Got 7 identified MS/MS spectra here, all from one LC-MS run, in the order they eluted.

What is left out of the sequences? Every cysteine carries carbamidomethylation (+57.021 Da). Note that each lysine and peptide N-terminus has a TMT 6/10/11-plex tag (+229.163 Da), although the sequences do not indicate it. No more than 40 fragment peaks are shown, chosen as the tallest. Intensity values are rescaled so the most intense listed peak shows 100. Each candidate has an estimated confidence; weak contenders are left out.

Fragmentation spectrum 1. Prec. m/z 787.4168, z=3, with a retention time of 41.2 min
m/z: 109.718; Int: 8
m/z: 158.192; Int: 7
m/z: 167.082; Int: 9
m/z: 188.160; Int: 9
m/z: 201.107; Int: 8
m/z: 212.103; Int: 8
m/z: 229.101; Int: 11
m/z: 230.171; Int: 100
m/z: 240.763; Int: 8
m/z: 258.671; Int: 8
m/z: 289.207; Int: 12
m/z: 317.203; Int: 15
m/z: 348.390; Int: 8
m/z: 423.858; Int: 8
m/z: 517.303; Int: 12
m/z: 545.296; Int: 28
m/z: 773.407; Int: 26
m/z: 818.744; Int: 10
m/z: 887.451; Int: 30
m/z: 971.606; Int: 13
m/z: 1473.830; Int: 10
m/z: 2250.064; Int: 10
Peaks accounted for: 230.171 (intact tag); 887.451 (b6); 545.296 (b3); 773.407 (b5); 317.203 (b1); 971.606 (y6); 289.207 (a1); 517.303 (a3); 229.101 (internal PM); 1473.830 (y10); 201.107 (internal PM-CO); 212.103 (internal NP)
Top candidate: SPMIDNPNYQGVWKPR - 90%
Bonds covered: 5 of 15 | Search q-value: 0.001 | Order taken from the database: P2-M3, I4-D5, P7-Q10, G11-R16

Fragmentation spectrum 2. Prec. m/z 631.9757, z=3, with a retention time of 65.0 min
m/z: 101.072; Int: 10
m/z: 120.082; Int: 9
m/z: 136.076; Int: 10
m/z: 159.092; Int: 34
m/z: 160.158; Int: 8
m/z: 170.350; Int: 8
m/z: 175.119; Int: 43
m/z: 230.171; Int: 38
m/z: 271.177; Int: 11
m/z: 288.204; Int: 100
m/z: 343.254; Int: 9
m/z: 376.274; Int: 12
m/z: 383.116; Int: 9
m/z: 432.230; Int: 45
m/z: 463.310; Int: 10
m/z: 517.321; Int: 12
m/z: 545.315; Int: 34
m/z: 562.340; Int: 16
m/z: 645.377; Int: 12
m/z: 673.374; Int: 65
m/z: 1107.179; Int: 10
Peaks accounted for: 288.204 (y2); 673.374 (b4); 432.230 (b2); 175.119 (y1); 230.171 (intact tag); 545.315 (b3); 159.092 (immonium W); 517.321 (a3); 645.377 (a4); 271.177 (y2-NH3); 101.072 (immonium Q)
Top candidate: DSLQVEGDWTMDIR - 90%
Bonds covered: 5 of 13 | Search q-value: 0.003 | Order taken from the database: D1-S2, V5-D12

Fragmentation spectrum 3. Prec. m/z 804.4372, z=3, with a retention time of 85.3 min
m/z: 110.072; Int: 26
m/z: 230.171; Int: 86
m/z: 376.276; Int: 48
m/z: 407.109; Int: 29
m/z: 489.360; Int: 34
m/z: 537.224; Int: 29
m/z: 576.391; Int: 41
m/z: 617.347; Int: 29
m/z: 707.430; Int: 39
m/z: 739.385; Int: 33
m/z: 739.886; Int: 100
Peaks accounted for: 230.171 (intact tag); 376.276 (y1); 576.391 (y3); 707.430 (y4); 489.360 (y2); 739.385 (b9 2+); 617.347 (b7 2+)
Top candidate: EKMDSALEDLNMSLK - 90%
Bonds covered: 6 of 14 | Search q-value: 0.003 | Order taken from the database: E1-L7, E8-D9, L10-N11

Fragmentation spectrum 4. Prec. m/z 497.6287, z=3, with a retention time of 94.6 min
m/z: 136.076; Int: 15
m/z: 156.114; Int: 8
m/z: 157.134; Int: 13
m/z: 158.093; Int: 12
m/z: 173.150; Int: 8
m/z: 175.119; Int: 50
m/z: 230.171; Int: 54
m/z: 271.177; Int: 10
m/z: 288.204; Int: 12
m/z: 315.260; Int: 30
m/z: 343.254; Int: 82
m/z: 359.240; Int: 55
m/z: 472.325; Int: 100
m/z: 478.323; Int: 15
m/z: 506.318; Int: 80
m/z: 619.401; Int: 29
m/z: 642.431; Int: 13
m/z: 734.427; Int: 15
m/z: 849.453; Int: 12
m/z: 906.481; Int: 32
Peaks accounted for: 472.325 (y4); 343.254 (b1); 506.318 (b2); 359.240 (y3); 230.171 (intact tag); 175.119 (y1); 906.481 (b6); 315.260 (a1); 619.401 (b3); 734.427 (b4); 478.323 (a2); 136.076 (immonium Y); 642.431 (y6); 849.453 (b5); 158.093 (y1-NH3); 288.204 (y2); 271.177 (y2-NH3)
Top candidate: IYIDDGLLALR - 99%
Bonds covered: 10 of 10 | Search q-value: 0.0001 | Order taken from the database: none

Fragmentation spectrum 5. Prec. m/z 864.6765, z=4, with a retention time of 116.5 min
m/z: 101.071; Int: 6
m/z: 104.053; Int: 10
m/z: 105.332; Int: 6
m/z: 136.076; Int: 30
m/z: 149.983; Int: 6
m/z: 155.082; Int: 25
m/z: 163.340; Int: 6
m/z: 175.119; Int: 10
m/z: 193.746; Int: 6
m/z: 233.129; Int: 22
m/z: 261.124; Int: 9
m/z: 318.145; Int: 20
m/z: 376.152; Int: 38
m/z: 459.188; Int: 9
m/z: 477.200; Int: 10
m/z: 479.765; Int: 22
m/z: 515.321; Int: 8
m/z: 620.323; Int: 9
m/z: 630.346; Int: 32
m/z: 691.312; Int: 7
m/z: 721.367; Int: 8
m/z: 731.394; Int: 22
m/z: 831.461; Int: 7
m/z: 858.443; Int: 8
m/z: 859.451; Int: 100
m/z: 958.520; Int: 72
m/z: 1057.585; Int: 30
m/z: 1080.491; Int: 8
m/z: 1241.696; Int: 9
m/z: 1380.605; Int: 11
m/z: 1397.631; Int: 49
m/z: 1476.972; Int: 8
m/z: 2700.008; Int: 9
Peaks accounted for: 859.451 (b5); 958.520 (b6); 1397.631 (y12); 376.152 (internal PYD); 630.346 (b3); 136.076 (immonium Y); 1057.585 (b7); 155.082 (internal PG); 233.129 (internal PY-CO); 731.394 (b4); 318.145 (internal PGY); 1380.605 (y12-NH3); 104.053 (immonium M); 477.200 (internal PYDT); 175.119 (y1); 620.323 (y5); 261.124 (internal PY); 1080.491 (y9); 721.367 (y6); 515.321 (b2); 831.461 (a5); 101.071 (immonium Q)
Top candidate: WVDTQVVLAMPYDTPIPGYMNNTVNTMR - 90%
Bonds covered: 11 of 27 | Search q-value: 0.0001 | Order taken from the database: W1-V2, L8-I16, P17-Y19, M20-N22, V24-M27

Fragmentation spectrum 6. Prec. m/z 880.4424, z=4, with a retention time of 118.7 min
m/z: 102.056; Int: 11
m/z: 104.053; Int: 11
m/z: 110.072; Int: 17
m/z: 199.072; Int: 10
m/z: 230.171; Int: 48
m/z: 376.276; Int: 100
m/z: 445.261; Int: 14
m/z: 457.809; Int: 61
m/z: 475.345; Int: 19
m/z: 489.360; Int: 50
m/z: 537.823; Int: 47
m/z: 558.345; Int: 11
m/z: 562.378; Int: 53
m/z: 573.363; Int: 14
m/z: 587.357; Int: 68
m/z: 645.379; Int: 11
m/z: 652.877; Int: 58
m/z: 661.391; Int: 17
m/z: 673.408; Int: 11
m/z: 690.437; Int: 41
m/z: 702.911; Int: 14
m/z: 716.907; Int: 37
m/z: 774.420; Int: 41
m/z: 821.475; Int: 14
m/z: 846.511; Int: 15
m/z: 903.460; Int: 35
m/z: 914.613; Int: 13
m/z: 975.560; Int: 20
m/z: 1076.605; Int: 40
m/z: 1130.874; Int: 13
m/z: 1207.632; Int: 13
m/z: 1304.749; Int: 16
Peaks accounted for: 376.276 (y1); 562.378 (y3); 230.171 (intact tag); 690.437 (y4); 774.420 (b5); 903.460 (b6); 475.345 (y2); 110.072 (immonium H); 445.261 (b2); 821.475 (y5); 102.056 (immonium E); 673.408 (y4-NH3); 558.345 (b3); 645.379 (b4); 104.053 (immonium M)
Top candidate: TNISEEESEQATEMLVHNAQNLMQSVK - 90%
Bonds covered: 10 of 26 | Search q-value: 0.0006 | Order taken from the database: T1-N2, E7-L22

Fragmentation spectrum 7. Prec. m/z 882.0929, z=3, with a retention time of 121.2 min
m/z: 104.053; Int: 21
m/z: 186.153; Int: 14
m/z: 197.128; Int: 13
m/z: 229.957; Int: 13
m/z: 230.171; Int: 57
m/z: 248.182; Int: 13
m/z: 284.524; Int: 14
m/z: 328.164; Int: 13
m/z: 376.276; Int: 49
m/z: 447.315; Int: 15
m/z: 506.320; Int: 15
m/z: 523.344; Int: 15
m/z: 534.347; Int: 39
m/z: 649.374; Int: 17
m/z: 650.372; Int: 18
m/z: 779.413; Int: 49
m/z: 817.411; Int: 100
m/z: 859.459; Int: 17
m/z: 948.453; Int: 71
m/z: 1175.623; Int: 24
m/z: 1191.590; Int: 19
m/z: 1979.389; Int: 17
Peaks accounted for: 817.411 (b5); 948.453 (b6); 230.171 (intact tag); 376.276 (y1); 534.347 (y3); 104.053 (immonium M); 649.374 (y4); 447.315 (y2)
Top candidate: ELSEEMLEAMEEITMDSAK - 90%
Bonds covered: 6 of 18 | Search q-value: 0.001 | Order taken from the database: E1-E5, L7-M15

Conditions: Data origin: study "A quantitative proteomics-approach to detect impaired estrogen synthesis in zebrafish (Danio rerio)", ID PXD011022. The sample was obtained from Danio rerio. Conditions of this sample: material: liver; time: 21 days exposure. Protein cleavage by trypsin. MS instrument: Q Exactive.